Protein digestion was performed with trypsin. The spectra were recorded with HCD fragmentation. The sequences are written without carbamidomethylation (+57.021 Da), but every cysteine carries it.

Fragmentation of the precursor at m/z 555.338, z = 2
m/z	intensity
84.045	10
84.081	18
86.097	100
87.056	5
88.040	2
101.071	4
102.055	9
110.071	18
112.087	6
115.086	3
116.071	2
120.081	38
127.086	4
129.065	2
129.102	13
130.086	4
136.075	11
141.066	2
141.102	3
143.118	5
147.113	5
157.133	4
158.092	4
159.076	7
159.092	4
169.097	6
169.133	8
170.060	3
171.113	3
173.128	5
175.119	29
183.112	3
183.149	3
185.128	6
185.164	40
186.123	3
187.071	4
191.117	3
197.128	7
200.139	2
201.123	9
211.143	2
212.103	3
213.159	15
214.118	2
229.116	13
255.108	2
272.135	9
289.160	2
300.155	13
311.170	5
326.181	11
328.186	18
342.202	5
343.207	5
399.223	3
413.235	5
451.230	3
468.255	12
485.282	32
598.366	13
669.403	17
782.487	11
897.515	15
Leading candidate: VLDLAIPVNR, probability 50% or VLDLALPVNR, probability 50%
Observed mass: 1108.661 Da
Peak identities, taking the likeliest candidate: 175.119 is y1, 289.160 is y2, 485.282 is y4, 598.366 is y5, 669.403 is y6, 782.487 is y7, 897.515 is y8, 213.159 is b2, 328.186 is b3, 158.092 is y1-NH3, 272.135 is y2-NH3, 468.255 is y4-NH3, 185.164 is a2, 157.133 is int. LA-CO, 169.133 is int. PV-CO, 183.149 is int. IP-CO, 185.128 is int. LA, 186.123 is int. VN-CO, 197.128 is int. PV, 201.123 is int. LD-CO, 211.143 is int. IP, 214.118 is int. VN, 229.116 is int. LD, 300.155 is int. DLA, 311.170 is int. PVN, 342.202 is int. LDL, 86.097 is immonium L/I, 87.056 is immonium N, 88.040 is immonium D, 112.087 is immonium R-NH3